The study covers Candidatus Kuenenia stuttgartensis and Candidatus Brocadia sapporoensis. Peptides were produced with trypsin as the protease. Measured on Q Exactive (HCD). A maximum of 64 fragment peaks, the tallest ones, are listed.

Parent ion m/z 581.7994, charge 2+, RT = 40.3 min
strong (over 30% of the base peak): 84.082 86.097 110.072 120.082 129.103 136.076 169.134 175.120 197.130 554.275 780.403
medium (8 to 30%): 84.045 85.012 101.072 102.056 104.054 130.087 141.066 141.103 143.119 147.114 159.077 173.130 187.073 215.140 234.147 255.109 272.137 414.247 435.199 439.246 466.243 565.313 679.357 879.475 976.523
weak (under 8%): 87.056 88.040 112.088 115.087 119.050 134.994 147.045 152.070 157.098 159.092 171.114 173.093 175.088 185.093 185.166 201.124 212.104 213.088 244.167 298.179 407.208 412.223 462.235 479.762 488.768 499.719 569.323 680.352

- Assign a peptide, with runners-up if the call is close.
  GEPVTNVGSFR - secure

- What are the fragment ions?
  - Imm-E-H2O, 84.045
- Imm-N, 87.056
- Imm-E, 102.056
- Imm-R-NH3, 112.088
- Imm-F, 120.082
- a2, 159.077
- y1, 175.120
- b2, 187.073
- internal-PVT, 298.179
- internal-PVTN, 412.223
- y4, 466.243
- y9-H2O²⁺, 479.762
- y9²⁺, 488.768
- y5, 565.313
- y6, 679.357
- y7, 780.403
- y8, 879.475
- y9, 976.523

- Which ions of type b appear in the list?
  b2.

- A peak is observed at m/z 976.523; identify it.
  That peak, m/z 976.523, is y9: the last 9 residues (PVTNVGSFR), charge 1+.

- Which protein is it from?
  PDZ domain-containing protein (htrA_4, A0A2C9CLF2, Kuenenia stuttgartiensis), residues 206 to 216; the same sequence is also encoded elsewhere (other genes: 1).